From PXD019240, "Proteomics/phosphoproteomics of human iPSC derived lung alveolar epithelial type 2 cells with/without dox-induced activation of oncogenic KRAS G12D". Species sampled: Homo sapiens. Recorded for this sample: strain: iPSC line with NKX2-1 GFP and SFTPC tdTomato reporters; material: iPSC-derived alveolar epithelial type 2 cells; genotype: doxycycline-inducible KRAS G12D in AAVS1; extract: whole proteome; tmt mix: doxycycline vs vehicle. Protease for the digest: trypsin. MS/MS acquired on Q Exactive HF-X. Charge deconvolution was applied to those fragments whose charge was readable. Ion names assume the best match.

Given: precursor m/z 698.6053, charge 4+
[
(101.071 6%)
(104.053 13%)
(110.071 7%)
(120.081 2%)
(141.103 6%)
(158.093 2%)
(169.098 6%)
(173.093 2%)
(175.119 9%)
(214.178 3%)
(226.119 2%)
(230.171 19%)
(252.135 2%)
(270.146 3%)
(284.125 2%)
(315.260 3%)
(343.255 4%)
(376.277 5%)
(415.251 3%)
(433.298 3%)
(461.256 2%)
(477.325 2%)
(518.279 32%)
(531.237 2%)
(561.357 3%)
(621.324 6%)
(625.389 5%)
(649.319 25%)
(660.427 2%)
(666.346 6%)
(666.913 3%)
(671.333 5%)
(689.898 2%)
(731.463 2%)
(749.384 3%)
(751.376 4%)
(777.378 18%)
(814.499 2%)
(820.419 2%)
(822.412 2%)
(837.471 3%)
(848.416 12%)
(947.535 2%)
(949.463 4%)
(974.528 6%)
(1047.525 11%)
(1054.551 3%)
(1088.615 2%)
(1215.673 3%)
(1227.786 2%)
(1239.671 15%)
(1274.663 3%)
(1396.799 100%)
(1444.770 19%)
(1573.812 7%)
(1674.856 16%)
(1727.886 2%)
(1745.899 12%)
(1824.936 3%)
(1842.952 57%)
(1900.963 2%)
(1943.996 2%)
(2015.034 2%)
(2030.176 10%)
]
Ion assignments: [(175.119, "y1"), (751.376, "y7"), (822.412, "y8"), (1047.525, "y10"), (1274.663, "y12"), (1444.770, "y14"), (1573.812, "y15"), (1674.856, "y16"), (1745.899, "y17"), (1842.952, "y18"), (1943.996, "y19"), (2015.034, "y20"), (461.256, "b3"), (518.279, "b4"), (649.319, "b5"), (777.378, "b6"), (848.416, "b7"), (949.463, "b8"), (158.093, "y1-NH3"), (621.324, "a5"), (749.384, "a6"), (820.419, "a7"), (141.103, "int(PA-CO)"), (169.098, "int(PA)"), (173.093, "int(AT)"), (226.119, "int(PQ)"), (252.135, "int(ATP-H2O)"), (270.146, "int(ATP)"), (101.071, "imm Q"), (104.053, "imm M"), (120.081, "imm F"), (230.171, "intact tag")]
Top candidate: (+229.16)-SSGGMQATPATEGLARPQAPSSSAFR, probability 0.99
PTMs: a TMT 6/10/11-plex tag on the N-terminus | Error: -0.0 ppm | Share of listed intensity explained: 59% | Bond coverage: 15 of 25 | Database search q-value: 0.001 | Protein's organism: Homo sapiens | Observed mass: 2790.392 Da | Order not shown by the fragments: S1-G3, G13-L14, A15-R16, P17-Q18, P20-F25